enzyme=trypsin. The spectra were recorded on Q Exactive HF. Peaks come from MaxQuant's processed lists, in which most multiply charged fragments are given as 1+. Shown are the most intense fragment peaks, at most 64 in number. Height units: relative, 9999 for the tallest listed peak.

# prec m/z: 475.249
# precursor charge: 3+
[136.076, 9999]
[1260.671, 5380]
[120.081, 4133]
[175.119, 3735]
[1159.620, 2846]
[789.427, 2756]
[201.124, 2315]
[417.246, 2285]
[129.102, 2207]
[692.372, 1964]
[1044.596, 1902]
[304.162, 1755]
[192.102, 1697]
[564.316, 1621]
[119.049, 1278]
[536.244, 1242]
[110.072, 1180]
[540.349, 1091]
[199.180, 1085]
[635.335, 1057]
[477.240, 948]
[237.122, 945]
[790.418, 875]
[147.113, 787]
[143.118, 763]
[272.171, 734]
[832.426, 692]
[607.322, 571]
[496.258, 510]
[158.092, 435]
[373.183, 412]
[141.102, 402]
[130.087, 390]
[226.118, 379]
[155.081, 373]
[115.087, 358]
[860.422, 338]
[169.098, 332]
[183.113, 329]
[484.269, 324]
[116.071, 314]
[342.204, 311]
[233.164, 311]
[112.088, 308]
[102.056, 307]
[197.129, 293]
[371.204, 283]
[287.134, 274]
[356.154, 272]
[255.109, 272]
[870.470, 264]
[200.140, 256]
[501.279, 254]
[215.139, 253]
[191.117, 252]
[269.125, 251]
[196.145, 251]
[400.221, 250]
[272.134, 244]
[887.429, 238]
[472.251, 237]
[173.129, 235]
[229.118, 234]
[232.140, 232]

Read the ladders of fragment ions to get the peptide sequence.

The neutral mass calculated from the precursor m/z 475.249 and charge 3+ is 1422.725 Da.

We read the y series from the C-terminus, starting from water plus a proton (19.018):
y1 175.119: +156.101 = R
y2 304.162: +129.043 = E
y3 417.246: +113.084 = L/I
y4 564.316: +147.070 = F
y(n) 692.372: +128.056 = maybe Q, or A + G; order not shown
y(n) 789.427: +97.055 = P
y(n) 1044.596: +255.169 = maybe R + V; order not shown
y(n) 1159.620: +115.024 = D
y(n) 1260.671: +101.051 = T
Remainder from the last y ion to MH+: 163.06 = Y

b ladder, starting at 1.007 for a proton, read from the N-terminus:
b(n) 536.244: +535.237 = a gap (residues unknown)
b(n) 860.422: +324.178 = a gap (residues unknown)

Between the cleavages of b 536.244 and y 1044.596, by the precursor mass: 156.10 = R
Between the cleavages of b 536.244 and y 789.427, by the precursor mass: 99.07 = V

Combined: YTDRVP[128.056]FLER. These steps give only the mass of each gap. L stands for leucine or isoleucine, which have the same mass.

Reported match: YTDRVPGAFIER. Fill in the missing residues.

GA accounts for the 128.056 gap (calc. 128.059).
Calculated mass 1422.726 Da; observed 1422.725 Da.

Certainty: 0.99
Peaks accounted for:
m/z 102.06: Imm-E
m/z 112.09: Imm-R-NH3
m/z 120.08: Imm-F
m/z 136.08: Imm-Y
m/z 155.08: int(PG)
m/z 158.09: y1-NH3
m/z 175.12: y1
m/z 197.13: int(VP)
m/z 226.12: int(PGA)
m/z 237.12: a2
m/z 272.13: int(DR)
m/z 287.13: y2-NH3
m/z 304.16: y2
m/z 371.20: int(DRV)
m/z 373.18: int(TDR)
m/z 400.22: y3-NH3
m/z 417.25: y3
m/z 472.25: int(TDRV)
m/z 536.24: b4
m/z 564.32: y4
m/z 692.37: y6
m/z 789.43: y7
m/z 860.42: b8
m/z 1044.60: y9
m/z 1159.62: y10
m/z 1260.67: y11